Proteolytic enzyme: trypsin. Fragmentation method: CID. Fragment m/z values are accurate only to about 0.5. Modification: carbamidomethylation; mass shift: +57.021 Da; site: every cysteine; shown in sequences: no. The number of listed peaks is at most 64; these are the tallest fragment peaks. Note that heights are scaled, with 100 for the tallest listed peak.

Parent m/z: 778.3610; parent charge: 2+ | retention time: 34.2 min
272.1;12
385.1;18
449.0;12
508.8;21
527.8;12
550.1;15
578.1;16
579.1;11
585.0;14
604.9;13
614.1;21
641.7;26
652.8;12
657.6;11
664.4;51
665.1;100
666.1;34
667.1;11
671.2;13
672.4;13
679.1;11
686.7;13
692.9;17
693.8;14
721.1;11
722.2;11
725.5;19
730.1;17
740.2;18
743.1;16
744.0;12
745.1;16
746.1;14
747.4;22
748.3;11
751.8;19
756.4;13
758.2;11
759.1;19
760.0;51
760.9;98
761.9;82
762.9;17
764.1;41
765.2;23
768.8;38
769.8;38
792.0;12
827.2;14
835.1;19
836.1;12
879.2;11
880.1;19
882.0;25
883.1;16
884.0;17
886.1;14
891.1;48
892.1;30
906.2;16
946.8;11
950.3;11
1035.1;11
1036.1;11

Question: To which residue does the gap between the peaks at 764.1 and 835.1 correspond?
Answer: The observed gap, 71.0, agrees with the residue mass of alanine (A), 71.0.

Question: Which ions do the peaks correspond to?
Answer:
449.0: y4
578.1: y5 +E
665.1: y6 +S
764.1: y7 +V
835.1: y8 +A
906.2: y9 +A
1035.1: y10 +E
664.4: y12^2+ +EY
721.1: b6
792.0: b7 +A
891.1: b8 +V
666.1: y6 isotope
765.2: y7 isotope
836.1: y8 isotope
892.1: b8 isotope

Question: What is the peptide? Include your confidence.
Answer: LDEYEAAVSESNTK, near certain

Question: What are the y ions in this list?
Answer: y4, y5, y6, y7, y8, y9, y10 and y12.

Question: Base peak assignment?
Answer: Assignment for m/z 665.1: y6, i.e. the last 6 residues (SESNTK), charge 1+.

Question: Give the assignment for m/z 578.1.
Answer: That peak, m/z 578.1, is y5: the last 5 residues (ESNTK), charge 1+.

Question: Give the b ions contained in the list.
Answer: b6, b7 and b8.